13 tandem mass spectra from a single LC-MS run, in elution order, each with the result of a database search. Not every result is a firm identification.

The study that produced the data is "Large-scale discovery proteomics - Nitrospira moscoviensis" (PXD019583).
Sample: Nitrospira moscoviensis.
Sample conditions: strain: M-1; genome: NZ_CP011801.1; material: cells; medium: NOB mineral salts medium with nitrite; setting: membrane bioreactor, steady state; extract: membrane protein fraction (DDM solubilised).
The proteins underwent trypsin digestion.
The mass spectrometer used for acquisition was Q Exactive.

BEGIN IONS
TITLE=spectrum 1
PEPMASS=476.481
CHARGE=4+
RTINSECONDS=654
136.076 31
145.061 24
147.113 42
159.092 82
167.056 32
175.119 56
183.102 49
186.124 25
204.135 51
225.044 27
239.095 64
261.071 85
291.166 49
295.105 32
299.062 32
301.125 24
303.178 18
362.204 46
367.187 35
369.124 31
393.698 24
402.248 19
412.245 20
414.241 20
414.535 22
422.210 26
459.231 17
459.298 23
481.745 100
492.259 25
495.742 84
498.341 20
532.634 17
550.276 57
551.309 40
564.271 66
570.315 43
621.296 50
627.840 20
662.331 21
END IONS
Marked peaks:
mz,ion
147.113,y1
159.092,immonium W
186.124,y2-18
204.135,y2
291.166,y3
362.204,y4
393.698,b7^2
414.535,b11^3
422.210,b8^2
495.742,b9^2
564.271,b10^2
621.296,b11^2
662.331,y6
Likeliest peptide: RGATERDGFHNWNASGK (very strong, 99%)
Theoretical neutral mass: 1901.8881 Da
Backbone bonds with an ion: 9 of 16
Protein: Putative Vitamin B12 transporter BtuB (NITMOv2_1830, A0A0K2GBC1)
Residues: 221-237
Residues the ladder does not order: R1-D7, W12-N13

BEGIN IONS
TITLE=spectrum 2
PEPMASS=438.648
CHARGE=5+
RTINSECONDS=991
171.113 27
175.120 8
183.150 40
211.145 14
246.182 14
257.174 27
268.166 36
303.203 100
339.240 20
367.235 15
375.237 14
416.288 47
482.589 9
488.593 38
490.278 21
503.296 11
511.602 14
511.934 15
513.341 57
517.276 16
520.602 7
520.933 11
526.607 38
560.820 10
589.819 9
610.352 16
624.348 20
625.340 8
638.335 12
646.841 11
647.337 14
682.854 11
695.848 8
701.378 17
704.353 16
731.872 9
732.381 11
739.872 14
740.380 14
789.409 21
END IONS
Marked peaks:
mz,ion
171.113,b2
183.150,internal PI-28
211.145,internal PI
246.182,y2
257.174,y5^2
268.166,internal PIG
303.203,y3
367.235,internal VPIG
416.288,y4
488.593,b13^3
513.341,y5
526.607,b14^3
624.348,b11^2
732.381,b13^2
789.409,b14^2
Likeliest peptide: VADKQIRIEGHTDNVPIGVK (strong, 90%)
Theoretical neutral mass: 2188.1964 Da
Backbone bonds with an ion: 8 of 19
Protein: OmpA-like domain-containing protein (NITMOv2_2507, A0A0K2GD97)
Residues: 417-436
Residues the ladder does not order: V1-A2, D3-H11, T12-D13, V19-K20
Apparently also in the isolation window: RVFSPNLQTVR [z=3] - y1 175.120, y3 375.237, b4 490.278, y4 503.296, b6 701.378

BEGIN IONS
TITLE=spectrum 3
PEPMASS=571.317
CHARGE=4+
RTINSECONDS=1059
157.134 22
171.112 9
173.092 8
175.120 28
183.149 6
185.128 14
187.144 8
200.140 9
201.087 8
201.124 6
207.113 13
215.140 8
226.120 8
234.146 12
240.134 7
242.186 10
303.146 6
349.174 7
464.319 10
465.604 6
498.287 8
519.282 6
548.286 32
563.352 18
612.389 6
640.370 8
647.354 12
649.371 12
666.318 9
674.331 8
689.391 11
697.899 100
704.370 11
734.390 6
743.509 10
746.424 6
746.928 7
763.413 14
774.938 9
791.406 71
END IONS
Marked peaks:
mz,ion
175.120,y1
303.146,b2-17
465.604,y12^3
548.286,b4
563.352,y9^2
612.389,y5
640.370,y11-18^2
647.354,b5
649.371,y11^2
689.391,y12-17^2
697.899,y12^2
734.390,b6
746.424,y13^2
746.928,y13^2 13C
763.413,a7
774.938,y14^2
791.406,b7
Likeliest peptide: YRLDVSGPPGDQTKRPVLQR (strong, 90%)
Theoretical neutral mass: 2281.2291 Da
Backbone bonds with an ion: 9 of 19
Protein: Outer membrane lipoprotein-sorting protein (NITMOv2_1466, A0A0K2GAB4)
Residues: 183-202
Residues the ladder does not order: Y1-D4, G10-D11, Q12-R15, P16-Q19

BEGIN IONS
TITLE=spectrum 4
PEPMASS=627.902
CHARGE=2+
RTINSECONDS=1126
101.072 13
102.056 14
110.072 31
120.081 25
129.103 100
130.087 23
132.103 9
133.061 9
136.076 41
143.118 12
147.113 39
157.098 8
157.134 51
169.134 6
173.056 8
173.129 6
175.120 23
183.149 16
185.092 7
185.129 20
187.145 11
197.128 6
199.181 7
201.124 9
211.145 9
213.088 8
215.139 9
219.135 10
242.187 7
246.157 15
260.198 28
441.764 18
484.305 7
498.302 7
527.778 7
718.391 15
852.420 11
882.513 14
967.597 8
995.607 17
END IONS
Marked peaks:
mz,ion
101.072,immonium Q
129.103,y1-18
130.087,y1-17
147.113,y1
242.187,b2
260.198,y2
441.764,b8^2
498.302,b9^2
882.513,b8
995.607,b9
Likeliest peptide: KLRGDLQAILK (strong, 90%)
Theoretical neutral mass: 1253.7820 Da
Backbone bonds with an ion: 4 of 10
Protein: Transcriptional regulator, MerR family (NITMOv2_4462, A0A0K2GIS1)
Residues: 98-108
Residues the ladder does not order: K1-L2, R3-A8

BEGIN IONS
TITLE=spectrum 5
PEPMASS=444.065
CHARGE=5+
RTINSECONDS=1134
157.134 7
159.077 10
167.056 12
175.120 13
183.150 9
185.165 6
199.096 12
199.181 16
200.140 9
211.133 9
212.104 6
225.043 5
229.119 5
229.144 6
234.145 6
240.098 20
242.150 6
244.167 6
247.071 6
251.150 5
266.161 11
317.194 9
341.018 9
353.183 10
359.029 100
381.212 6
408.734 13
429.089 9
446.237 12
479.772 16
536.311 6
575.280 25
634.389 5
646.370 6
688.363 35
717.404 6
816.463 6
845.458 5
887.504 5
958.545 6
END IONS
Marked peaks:
mz,ion
199.181,a2
234.145,y2
381.212,y3
479.772,y8^2
634.389,y11^2
646.370,y5
717.404,y6
845.458,y7
958.545,y8
Likeliest peptide: ILGTGELHKPLVIQAHKFSK (strong, 90%)
Theoretical neutral mass: 2215.2841 Da
Backbone bonds with an ion: 7 of 19
Protein: Large ribosomal subunit protein uL15 (rplO, A0A0K2G9M5)
Residues: 111-130
Residues the ladder does not order: I1-K9, P10-V12, H16-K17, S19-K20
Apparently also in the isolation window: EQLAAKLEEAAR [z=3] - y1 175.120, y3 317.194, y4 446.237, y5 575.280, y6 688.363

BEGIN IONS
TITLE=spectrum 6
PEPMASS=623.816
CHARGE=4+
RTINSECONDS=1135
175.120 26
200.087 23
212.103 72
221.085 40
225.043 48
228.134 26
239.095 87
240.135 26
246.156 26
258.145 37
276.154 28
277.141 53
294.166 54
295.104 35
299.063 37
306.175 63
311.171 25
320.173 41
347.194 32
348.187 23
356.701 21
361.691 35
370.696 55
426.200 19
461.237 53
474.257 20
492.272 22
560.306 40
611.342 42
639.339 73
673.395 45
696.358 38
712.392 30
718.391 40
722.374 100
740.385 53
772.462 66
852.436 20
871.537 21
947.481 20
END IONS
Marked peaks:
mz,ion
212.103,internal PN
258.145,y2-18
276.154,y2
277.141,b2-17
294.166,b2
311.171,b5-18^2
320.173,b5^2
347.194,y3
361.691,b6-18^2
370.696,b6^2
426.200,internal PNVD
461.237,y4
474.257,b4-18
492.272,b4
560.306,y5
611.342,a5
639.339,b5
673.395,y6
712.392,a6
722.374,b6-18
740.385,b6
772.462,y7
871.537,y8
Likeliest peptide: HRPTFTPNVDM[Oxidation]GDHVVIVNAEK (very strong, 99%)
Theoretical neutral mass: 2491.2278 Da
Backbone bonds with an ion: 11 of 21
Protein: Large ribosomal subunit protein uL13 (rplM, A0A0K2GC42)
Residues: 40-61
Residues the ladder does not order: H1-R2, P3-T4, P7-H14, E21-K22

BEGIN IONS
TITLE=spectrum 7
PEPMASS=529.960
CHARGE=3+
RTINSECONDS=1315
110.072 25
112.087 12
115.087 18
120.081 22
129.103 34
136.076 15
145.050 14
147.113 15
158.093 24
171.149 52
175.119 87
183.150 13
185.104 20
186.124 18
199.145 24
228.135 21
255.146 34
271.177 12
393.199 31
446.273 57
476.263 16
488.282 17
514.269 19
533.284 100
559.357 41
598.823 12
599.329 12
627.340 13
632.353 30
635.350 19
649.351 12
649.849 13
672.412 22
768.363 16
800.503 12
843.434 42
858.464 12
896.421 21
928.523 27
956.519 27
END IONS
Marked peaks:
mz,ion
112.087,immonium R-17
120.081,immonium F
158.093,y1-17
175.119,y1
255.146,y2-17
476.263,y4
533.284,y5
632.353,y6
649.849,b14-18^2
843.434,b9
928.523,a10
956.519,b10
Likeliest peptide: AGDRVVTSGLVGGFPR (strong, 90%)
Theoretical neutral mass: 1586.8529 Da
Backbone bonds with an ion: 5 of 15
Protein: Cell shape-determining protein MreC (NITMOv2_0869, A0A0K2G8W5)
Residues: 218-233
Residues the ladder does not order: A1-G9, G13-P15

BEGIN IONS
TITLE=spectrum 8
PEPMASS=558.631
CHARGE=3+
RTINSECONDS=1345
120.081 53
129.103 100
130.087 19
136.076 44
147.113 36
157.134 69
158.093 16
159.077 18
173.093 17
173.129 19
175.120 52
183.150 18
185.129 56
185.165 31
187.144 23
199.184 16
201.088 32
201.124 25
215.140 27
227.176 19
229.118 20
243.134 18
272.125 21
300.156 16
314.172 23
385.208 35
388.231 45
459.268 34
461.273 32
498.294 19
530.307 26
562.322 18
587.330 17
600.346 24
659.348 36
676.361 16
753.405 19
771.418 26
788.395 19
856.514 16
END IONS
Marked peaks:
mz,ion
129.103,y1-18
130.087,y1-17
147.113,y1
157.134,a2
185.129,b2
272.125,internal AAE
300.156,internal LDA
314.172,internal AEL
385.208,b4
461.273,y5
498.294,b5
562.322,y6
676.361,y7
Likeliest peptide: LAAELLDASNNTGASVK (strong, 90%)
Theoretical neutral mass: 1672.8632 Da
Backbone bonds with an ion: 7 of 16
Protein: Small ribosomal subunit protein uS7 (rpsG, A0A0K2G9L3)
Residues: 120-136
Residues the ladder does not order: L1-A2, A3-E4, L6-N10, G13-V16

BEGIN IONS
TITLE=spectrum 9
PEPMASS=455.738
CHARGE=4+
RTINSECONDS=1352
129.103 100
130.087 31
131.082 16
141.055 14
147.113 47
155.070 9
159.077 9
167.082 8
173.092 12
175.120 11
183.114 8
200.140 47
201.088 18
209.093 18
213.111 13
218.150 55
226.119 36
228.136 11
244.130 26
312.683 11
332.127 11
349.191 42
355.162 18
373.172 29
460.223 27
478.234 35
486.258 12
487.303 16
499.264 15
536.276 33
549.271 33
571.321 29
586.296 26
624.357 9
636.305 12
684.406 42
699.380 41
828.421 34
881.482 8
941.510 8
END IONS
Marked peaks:
mz,ion
129.103,y1-18
130.087,y1-17
131.082,internal SA-28
147.113,y1
159.077,internal SA
173.092,internal AE-28
200.140,y2-18
201.088,internal AE
218.150,y2
226.119,b2-18
244.130,b2
332.127,internal AEM
349.191,y3
355.162,b3-18
373.172,b3
460.223,y4-18
478.234,y4
486.258,b4
536.276,b10^2
549.271,y5
636.305,y6
881.482,b8-18
Likeliest peptide: DKELSGLRGDLSAEMAK (very strong, 99%)
Theoretical neutral mass: 1818.9146 Da
Backbone bonds with an ion: 10 of 16
Protein: Putative Outer membrane protein, OmpA/MotB family (NITMOv2_0198, A0A0K2G6R5)
Residues: 252-268
Residues the ladder does not order: D1-K2, S5-D10

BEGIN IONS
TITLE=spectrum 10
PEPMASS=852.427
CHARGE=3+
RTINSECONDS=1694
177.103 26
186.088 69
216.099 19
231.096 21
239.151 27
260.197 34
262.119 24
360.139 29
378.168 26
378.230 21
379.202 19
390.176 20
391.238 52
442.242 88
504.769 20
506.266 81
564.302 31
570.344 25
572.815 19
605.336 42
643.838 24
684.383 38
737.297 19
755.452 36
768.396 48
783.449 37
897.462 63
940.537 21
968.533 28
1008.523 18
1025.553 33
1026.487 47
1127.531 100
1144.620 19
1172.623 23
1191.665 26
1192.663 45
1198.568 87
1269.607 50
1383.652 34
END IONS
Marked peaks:
mz,ion
186.088,internal NA
231.096,internal TE
239.151,b2-17
260.197,y2
262.119,internal FN
360.139,internal TEE
378.168,internal YVD
390.176,internal NAGF
391.238,y3
442.242,b4
504.769,b10-17^2
506.266,y4
570.344,b5
605.336,y5
643.838,b12^2
684.383,b6
755.452,a7
768.396,y6
783.449,b7
940.537,a9
968.533,b9
1008.523,b10-17
1025.553,b10
1026.487,y8
1127.531,y9
1144.620,a11
1172.623,b11
1198.568,y10
1269.607,y11
1383.652,y12
Likeliest peptide: VRADKNVNAGFNAATEEYVDMIK (very strong, 99%)
Theoretical neutral mass: 2554.2486 Da
Backbone bonds with an ion: 16 of 22
Protein: Chaperonin GroEL (groEL, A0A0K2G9S5)
Residues: 467-489
Residues the ladder does not order: V1-D4, N8-A9, I22-K23

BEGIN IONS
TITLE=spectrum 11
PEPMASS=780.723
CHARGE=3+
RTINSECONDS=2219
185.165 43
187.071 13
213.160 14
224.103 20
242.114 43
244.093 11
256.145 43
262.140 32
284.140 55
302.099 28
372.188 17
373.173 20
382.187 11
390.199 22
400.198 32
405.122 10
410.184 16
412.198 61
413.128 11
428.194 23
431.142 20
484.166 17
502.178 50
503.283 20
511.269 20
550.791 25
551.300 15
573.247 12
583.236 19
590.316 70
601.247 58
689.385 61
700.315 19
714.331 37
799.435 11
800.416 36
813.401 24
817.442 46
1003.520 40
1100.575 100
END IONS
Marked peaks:
mz,ion
372.188,y3-17
799.435,b8
Likeliest peptide: EAEALLATNLGGESWSPQPVDR (weak, 60%)

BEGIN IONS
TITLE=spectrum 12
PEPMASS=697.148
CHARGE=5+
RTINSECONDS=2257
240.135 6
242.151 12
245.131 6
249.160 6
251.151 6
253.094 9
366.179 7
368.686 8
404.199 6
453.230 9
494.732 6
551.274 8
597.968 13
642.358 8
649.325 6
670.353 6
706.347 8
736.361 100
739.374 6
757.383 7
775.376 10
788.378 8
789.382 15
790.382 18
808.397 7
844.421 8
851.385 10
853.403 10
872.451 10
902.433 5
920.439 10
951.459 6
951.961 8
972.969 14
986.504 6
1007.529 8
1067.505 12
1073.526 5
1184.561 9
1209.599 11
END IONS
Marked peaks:
mz,ion
242.151,internal IQ
251.151,internal IH
253.094,internal HD
366.179,b6-17^2
368.686,y5^2
453.230,y3
494.732,y7^2
551.274,y8^2
736.361,y5
851.385,y6
902.433,b8-18
920.439,b8
972.969,y16^2
1067.505,b9
Likeliest peptide: DVKLYEDGFIQTQSDGLSRLDIHDPWFMR (strong, 90%)
Theoretical neutral mass: 3480.6772 Da
Backbone bonds with an ion: 8 of 28
Protein: Putative TonB-dependent receptor (NITMOv2_0554, A0A0K2G7T3)
Residues: 194-222
Residues the ladder does not order: D1-G8, I10-Q13, S14-D21, P25-W26, F27-R29

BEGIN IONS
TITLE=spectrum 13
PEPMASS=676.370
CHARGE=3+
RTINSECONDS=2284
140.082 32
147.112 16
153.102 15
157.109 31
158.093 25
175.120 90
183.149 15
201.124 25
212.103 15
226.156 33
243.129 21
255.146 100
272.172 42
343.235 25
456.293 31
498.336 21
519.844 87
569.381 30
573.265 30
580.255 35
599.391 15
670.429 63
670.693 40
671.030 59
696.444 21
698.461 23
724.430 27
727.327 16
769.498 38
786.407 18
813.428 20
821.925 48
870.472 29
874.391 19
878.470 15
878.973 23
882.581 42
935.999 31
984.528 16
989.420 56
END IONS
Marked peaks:
mz,ion
157.109,y1-18
158.093,y1-17
175.120,y1
201.124,internal VT
255.146,y2-17
272.172,y2
456.293,y4
519.844,y9^2
569.381,y5
573.265,b8^2
580.255,b4
670.429,y6
670.693,precursor-17^3
671.030,precursor-17^3 13C
724.430,y12^2
727.327,b5
769.498,y7
786.407,b12^2
821.925,b13^2
870.472,y14^2
874.391,b6
878.470,b14^2
878.973,b14^2 13C
882.581,y8
935.999,y15^2
989.420,b7
Likeliest peptide: RMYEFFDRLVTLALPR (very strong, 99%)
Theoretical neutral mass: 2026.0822 Da
Backbone bonds with an ion: 14 of 15
Protein: Large ribosomal subunit protein uL5 (rplE, A0A0K2G9J7)
Residues: 131-146
Residues the ladder does not order: Y3-E4